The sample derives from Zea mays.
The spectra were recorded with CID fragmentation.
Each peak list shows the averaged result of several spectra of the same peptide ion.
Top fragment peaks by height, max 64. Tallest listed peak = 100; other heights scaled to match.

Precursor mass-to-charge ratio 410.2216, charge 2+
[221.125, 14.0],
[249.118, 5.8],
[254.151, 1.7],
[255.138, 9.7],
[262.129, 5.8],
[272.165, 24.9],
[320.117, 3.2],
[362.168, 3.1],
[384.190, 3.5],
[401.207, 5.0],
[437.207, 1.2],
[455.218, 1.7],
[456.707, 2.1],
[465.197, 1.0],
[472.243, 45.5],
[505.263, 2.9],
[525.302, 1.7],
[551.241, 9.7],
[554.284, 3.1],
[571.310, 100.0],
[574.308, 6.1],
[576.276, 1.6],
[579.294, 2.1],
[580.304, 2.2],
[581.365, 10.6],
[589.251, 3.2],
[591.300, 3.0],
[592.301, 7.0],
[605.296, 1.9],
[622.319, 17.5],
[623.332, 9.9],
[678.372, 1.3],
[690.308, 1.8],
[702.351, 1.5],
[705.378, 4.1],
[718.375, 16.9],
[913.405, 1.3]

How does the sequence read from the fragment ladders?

Precursor neutral mass is 818.429 Da (m/z 410.2216, charge state 2+).

We read the y series from the C-terminus, starting from water plus a proton (19.018):
y2 272.165: +253.147 = a gap consistent with P + R
y3 401.207: +129.042 = E
y4 472.243: +71.036 = A
y5 571.310: +99.067 = V
y6 718.375: +147.065 = F
From the last y ion to the whole peptide (MH+): 101.06 = T

These singly charged ions give only part of the sequence: TFVAE<253.147>.

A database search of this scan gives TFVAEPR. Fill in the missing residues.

PR weighs 253.154, for the gap of 253.147.
Its calculated mass is 818.429 Da, and the precursor gives 818.429.

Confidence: 0.99
Peak annotations:
571.31  y5
472.24  y4
272.17  y2
718.38  y6
221.13  a2
255.14  y2-17
249.12  b2
401.21  y3
554.28  y5-17
455.22  y4-17